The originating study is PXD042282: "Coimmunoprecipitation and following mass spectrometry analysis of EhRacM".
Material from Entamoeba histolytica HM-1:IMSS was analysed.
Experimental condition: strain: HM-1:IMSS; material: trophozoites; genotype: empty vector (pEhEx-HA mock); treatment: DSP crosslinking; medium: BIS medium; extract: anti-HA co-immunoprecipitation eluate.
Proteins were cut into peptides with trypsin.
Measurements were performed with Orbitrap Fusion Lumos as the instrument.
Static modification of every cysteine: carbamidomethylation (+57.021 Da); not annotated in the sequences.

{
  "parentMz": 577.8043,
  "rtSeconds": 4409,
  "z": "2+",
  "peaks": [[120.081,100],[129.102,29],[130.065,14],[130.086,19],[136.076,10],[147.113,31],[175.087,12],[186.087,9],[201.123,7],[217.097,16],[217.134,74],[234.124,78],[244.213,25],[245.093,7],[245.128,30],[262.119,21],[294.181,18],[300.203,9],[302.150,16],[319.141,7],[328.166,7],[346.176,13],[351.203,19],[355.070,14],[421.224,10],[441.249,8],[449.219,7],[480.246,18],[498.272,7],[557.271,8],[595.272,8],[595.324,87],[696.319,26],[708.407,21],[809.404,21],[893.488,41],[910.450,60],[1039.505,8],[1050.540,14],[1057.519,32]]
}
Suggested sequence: NFGQLPGFFK
ID confidence: 0.99
Molecular formula: C57H79N13O13
Monoisotopic mass: 1153.5920 Da
Mass error: +1.7 ppm
Matched intensity: 53%
Bond coverage: 8 of 9
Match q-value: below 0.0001
Source protein: Uncharacterized protein (EHI_031390, C4M4L6)
Species: Entamoeba histolytica
Measured neutral mass: 1153.594 Da
Marked peaks: immonium F = 120.08, y1-H2O+ = 129.10, y1-NH3+ = 130.09, y1+ = 147.11, int GQ = 186.09, a2+ = 234.12, b2-NH3+ = 245.09, b2+ = 262.12, y2+ = 294.18, int PGF = 302.15, b3+ = 319.14, y3+ = 441.25, int PGFF = 449.22, y4+ = 498.27, y5+ = 595.32, y6+ = 708.41, y8+ = 893.49